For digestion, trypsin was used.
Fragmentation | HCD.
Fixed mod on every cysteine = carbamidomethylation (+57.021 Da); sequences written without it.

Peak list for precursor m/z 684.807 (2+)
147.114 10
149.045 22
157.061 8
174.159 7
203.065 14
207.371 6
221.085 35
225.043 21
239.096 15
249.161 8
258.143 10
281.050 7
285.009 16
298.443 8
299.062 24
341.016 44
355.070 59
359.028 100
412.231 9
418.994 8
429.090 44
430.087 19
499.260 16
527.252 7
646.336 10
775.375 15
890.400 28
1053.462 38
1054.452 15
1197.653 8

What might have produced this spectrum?
SDIYDEFSHQK
Confidence: 99%

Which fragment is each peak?
147.114 y1 | 203.065 b2 | 258.143 y2-NH3 | 412.231 y3 | 499.260 y4 | 646.336 y5 | 775.375 y6 | 890.400 y7 | 1053.462 y8

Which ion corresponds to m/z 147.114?
The m/z 147.114 peak is y1, meaning the last residue (K), charge 1+.

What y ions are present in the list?
y1, y3, y4, y5, y6, y7 and y8.

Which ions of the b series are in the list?
b2.

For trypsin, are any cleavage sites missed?
No missed cleavages.